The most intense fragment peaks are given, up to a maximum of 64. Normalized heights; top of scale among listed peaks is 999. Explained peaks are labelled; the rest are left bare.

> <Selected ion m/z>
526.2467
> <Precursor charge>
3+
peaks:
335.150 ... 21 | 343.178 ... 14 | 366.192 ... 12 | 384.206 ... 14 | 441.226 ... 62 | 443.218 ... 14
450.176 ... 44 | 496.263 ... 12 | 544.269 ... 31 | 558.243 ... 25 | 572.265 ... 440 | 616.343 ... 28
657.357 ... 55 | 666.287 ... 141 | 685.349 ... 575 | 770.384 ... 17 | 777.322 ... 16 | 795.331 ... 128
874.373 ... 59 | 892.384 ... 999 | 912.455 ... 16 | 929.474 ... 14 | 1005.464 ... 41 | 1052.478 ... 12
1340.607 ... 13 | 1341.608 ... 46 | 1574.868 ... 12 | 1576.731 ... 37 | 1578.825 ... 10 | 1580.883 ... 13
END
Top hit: no peptide assigned

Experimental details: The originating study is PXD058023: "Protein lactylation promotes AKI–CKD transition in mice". Biological source: Mus musculus. The sample: material: kidney. The digesting enzyme was trypsin. Data acquired on timsTOF Pro. Fragment peaks have been charge-reduced to 1+ wherever their charge could be determined.